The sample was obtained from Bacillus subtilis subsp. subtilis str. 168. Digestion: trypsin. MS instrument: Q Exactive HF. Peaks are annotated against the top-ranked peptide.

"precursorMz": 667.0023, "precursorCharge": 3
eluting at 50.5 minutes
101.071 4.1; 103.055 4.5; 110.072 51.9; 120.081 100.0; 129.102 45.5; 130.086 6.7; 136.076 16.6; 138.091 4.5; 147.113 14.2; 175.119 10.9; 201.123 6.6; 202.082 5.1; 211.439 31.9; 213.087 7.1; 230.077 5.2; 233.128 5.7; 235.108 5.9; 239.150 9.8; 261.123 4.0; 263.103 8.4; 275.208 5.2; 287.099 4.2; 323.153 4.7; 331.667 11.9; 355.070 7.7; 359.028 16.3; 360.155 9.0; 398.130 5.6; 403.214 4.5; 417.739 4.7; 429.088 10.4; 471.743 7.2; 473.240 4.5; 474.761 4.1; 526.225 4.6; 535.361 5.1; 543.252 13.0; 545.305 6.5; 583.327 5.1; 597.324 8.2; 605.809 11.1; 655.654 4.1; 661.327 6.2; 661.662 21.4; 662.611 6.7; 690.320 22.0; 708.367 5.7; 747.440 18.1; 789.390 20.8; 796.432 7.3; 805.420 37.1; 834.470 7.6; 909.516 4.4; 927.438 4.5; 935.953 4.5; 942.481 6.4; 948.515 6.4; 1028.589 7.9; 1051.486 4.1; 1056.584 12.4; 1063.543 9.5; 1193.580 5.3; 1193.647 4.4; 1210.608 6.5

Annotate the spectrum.
120.081 b2-18(2+) | 129.102 y1-18 | 690.320 b6 | 789.390 b7 | 747.440 y6 | 147.113 y1 | 543.252 b5 | 605.809 y10(2+) | 239.150 b2-18 | 1063.543 y9 | 360.155 PDF internal | 834.470 y7 | 130.086 y1-17 | 1210.608 y10 | 948.515 y8 | 661.327 parent-17(3+) | 1193.580 y10-17 | 275.208 y2 | 535.361 y4 | 417.739 y7(2+) | 526.225 b5-17 | 935.953 y16(2+) | 473.240 PDFL internal | 927.438 y16-17(2+) | 287.099 GND internal | 1051.486 b9 | 101.071 immonium Q | 474.761 y8(2+)

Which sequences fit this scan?
KQGNDFVFDNSPDFLKK
Match probability: 99%
Could also be: n/a

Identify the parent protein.
Aldo-keto reductase IolS (iolS, P46336), residues 89 to 105.